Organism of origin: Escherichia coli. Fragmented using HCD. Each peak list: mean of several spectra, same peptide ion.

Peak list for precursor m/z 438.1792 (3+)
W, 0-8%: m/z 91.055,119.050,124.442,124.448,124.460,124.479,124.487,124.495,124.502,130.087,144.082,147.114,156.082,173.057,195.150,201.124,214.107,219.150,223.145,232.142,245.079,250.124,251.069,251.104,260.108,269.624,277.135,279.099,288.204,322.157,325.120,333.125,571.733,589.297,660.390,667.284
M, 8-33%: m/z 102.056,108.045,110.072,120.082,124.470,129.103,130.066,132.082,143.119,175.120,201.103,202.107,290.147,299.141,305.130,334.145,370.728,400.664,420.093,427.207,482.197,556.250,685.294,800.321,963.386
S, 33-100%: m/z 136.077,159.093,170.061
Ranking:
1. WYYDEEHDR (0.99)
Molecular formula: C59H73N15O20
Calculated monoisotopic mass: 1311.5156 Da
Explained intensity: 50%
Backbone bonds with an ion: 7 of 8
Source protein: Cell division protein ZapC (zapC, P75862)
Protein's organism: Escherichia coli
Order not fixed by the main ion series: W1-Y2
Marked peaks:
* 175.120 = y1
* 290.147 = y2
* 427.207 = y3
* 214.107 = y3++
* 556.250 = y4
* 685.294 = y5
* 800.321 = y6
* 400.664 = y6++
* 963.386 = y7
* 482.197 = y7++
* 269.624 = y4-H2O++
* 667.284 = y5-H2O
* 334.145 = y5-H2O++
* 322.157 = a2
* 245.079 = internal DE
* 251.104 = internal YD-CO
* 279.099 = internal YD
* 102.056 = immonium E
* 110.072 = immonium H
* 136.077 = immonium Y
* 159.093 = immonium W